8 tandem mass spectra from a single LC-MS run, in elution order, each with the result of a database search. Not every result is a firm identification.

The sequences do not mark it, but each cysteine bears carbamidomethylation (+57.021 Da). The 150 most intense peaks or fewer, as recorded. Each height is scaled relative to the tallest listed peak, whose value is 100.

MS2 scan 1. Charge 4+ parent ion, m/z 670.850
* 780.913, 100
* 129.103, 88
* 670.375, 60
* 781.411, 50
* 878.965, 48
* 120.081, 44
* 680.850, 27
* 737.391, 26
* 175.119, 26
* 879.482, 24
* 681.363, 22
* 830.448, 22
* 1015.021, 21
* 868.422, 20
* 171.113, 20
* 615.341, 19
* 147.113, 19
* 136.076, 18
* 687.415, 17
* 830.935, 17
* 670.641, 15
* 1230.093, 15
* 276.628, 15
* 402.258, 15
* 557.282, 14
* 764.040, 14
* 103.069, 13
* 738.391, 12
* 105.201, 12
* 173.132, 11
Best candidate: KN[+0.9840]GNHVANSPVSIMVVQSEIGDARR picked at isotope +1 [0.60]; alternatively KNGNHVANSPVSIMVVQSEIGDARR picked at isotope +2 [0.15]; alternatively KNGN[+0.9840]HVANSPVSIMVVQSEIGDARR picked at isotope +1 [0.10]
A deamidated peptide is hard to tell from a heavier isotope of the unmodified one.
Source protein: Filamin-B (FLNB, O75369); Measured neutral mass: 2679.371 Da (M+1 peak)
Peak assignments (top candidate): 175.12: y1; 402.26: y3; 615.34: y11^2; 680.85: y12^2; 737.39: y13^2; 780.91: y14^2; 830.45: y15^2; 878.97: y16^2; 1015.02: y19^2; 276.63: b5^2; 557.28: y5-NH3; 171.11: int(VA); 781.41: y14^2 iso1

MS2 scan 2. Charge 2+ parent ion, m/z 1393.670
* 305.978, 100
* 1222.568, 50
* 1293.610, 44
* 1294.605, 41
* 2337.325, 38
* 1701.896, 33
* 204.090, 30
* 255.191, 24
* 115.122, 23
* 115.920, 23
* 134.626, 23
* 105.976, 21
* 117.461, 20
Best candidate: YSFWDQQEPVIVAPEVDTSSSSVSK picked at isotope +1 [0.55]
Measured neutral mass: 2785.325 Da (M+1 peak)
Peak assignments: 1222.57: y12; 1293.61: y13; 1701.90: y17; 1294.61: y13 iso1

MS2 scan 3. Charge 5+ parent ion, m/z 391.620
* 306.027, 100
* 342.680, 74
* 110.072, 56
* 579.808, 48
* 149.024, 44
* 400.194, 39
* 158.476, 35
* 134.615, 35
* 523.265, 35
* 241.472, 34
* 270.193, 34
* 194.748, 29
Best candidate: RLQLFHLFVDSEHRR picked at isotope +1 [0.90]
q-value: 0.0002; Source protein: N-acetyltransferase 8 (NAT8, Q9UHE5); Measured neutral mass: 1953.064 Da (M+1 peak)
Peak assignments: 342.68: y5^2; 400.19: y6^2; 523.27: y8^2; 579.81: y9^2; 270.19: b2; 110.07: Imm-H

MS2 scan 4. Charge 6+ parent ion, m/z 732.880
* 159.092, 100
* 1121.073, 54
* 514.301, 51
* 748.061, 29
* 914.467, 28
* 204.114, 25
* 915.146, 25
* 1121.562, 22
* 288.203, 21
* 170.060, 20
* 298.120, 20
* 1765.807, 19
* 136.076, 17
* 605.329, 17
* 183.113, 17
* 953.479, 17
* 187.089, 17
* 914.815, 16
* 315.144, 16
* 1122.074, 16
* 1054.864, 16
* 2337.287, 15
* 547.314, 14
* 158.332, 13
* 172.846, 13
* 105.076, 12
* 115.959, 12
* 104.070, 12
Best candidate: WQPPLSHN[+0.9840]GVLTGYVLSYHPLDEGGKGQLSFNLRDPELR picked at isotope +1 [0.35]; alternatively WQPPLSHNGVLTGYVLSYHPLDEGGKGQLSFNLRDPELR picked at isotope +2 [0.25]
A deamidated peptide is hard to tell from a heavier isotope of the unmodified one.
Measured neutral mass: 4391.236 Da (M+1 peak)
Peak assignments (top candidate): 288.20: y2; 514.30: y4; 1121.07: y20^2; 914.47: y24^3; 315.14: b2; 298.12: b2-NH3; 136.08: Imm-Y; 159.09: Imm-W

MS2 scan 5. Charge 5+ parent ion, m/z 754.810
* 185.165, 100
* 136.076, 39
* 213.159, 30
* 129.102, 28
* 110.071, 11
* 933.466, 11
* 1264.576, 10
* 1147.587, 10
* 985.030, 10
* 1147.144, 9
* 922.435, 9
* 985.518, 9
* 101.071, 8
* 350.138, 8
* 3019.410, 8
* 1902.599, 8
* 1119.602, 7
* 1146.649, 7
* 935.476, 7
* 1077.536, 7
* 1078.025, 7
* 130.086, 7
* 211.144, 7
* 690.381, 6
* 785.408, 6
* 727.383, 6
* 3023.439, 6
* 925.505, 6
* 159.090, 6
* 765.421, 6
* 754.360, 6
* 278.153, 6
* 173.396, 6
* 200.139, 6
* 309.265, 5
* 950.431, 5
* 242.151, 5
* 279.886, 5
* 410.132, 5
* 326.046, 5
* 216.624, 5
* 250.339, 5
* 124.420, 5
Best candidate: LVADYMAEKLNLDPLITHTLNLDKINEAVELMK picked at isotope +2 [0.50]; alternatively LVADYMAEKLN[+0.9840]LDPLITHTLNLDKINEAVELMK picked at isotope +1 [0.05]
A deamidated peptide is hard to tell from a heavier isotope of the unmodified one.
Measured neutral mass: 3769.014 Da (M+2 peak)
Peak assignments (top candidate): 278.15: y2; 690.38: y6; 933.47: y8; 985.03: y17^2; 1146.65: y20^2; 213.16: b2; 129.10: y1-H2O; 130.09: y1-NH3; 925.51: y16-H2O^2; 185.17: a2; 211.14: int(PL); 110.07: Imm-H; 136.08: Imm-Y; 1147.14: y20^2 iso1

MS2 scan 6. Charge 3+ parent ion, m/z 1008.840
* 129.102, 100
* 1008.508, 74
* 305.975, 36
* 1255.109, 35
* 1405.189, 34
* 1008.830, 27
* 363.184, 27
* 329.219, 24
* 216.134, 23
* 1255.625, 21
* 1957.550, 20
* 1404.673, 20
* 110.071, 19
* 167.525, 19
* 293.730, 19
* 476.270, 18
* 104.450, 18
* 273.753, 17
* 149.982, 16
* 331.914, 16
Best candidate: SKLGESQTLQQFSRDVDEIEAWISEK picked at isotope +1 [0.60]
Measured neutral mass: 3023.498 Da (M+1 peak)
Peak assignments: 363.18: y3; 476.27: y4; 1255.11: y21^2; 1404.67: y24^2; 216.13: b2; 329.22: b3; 129.10: y1-H2O

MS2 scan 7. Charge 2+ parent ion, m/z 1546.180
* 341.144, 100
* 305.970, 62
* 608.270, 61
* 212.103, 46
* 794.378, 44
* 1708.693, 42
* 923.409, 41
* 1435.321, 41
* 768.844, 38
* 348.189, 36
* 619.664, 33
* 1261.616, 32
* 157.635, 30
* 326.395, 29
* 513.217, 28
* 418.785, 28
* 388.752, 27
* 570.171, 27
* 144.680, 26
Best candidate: GMLDNPNEPVSDLSYFDCIESVMENSK picked at isotope +1 [0.55]
Measured neutral mass: 3090.345 Da (M+1 peak)
Peak assignments: 348.19: y3; 608.27: y5; 794.38: y7; 923.41: y8; 1708.69: y14; 513.22: b5-H2O; 341.14: int(PNE)

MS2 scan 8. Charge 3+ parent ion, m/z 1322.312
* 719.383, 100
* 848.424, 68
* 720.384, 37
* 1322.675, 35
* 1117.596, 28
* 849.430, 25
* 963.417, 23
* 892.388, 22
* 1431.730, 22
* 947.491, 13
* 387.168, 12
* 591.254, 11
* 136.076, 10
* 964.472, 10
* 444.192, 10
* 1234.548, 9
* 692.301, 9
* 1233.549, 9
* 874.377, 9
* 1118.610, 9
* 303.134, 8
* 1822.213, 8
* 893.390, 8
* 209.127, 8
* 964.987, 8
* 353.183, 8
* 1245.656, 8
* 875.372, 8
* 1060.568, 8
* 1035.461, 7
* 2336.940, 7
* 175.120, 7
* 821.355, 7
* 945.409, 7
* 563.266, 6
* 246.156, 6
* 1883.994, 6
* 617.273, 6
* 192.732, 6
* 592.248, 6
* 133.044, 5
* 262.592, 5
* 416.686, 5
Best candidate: [+42.0106]-ALCGFTEAAAQAAYLVGVSDPNSQAGQQGLVEPTQFAR [0.40]
Measured neutral mass: 3963.914 Da
Peak assignments: 175.12: y1; 246.16: y2; 719.38: y6; 848.42: y7; 947.49: y8; 1060.57: y9; 1117.60: y10; 1245.66: y11; 964.47: y18^2; 387.17: b3; 444.19: b4; 591.25: b5; 692.30: b6; 821.36: b7; 892.39: b8; 963.42: b9; 1233.55: b12; 209.13: b2-H2O; 874.38: b8-H2O; 945.41: b9-H2O; 563.27: a5; 133.04: Imm-C(cam); 136.08: Imm-Y; 720.38: y6 iso1; 849.43: y7 iso1; 893.39: b8 iso1; 1234.55: b12 iso1

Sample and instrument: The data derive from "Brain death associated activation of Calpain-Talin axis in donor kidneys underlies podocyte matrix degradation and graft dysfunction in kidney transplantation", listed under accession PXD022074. The origin of the sample is Homo sapiens. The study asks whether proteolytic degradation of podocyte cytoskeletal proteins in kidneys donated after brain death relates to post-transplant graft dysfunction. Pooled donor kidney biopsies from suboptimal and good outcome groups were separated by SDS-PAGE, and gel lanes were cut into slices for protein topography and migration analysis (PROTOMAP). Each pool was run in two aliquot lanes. Peptides were generated by digestion with trypsin. Mass spectrometer used: Q Exactive HF.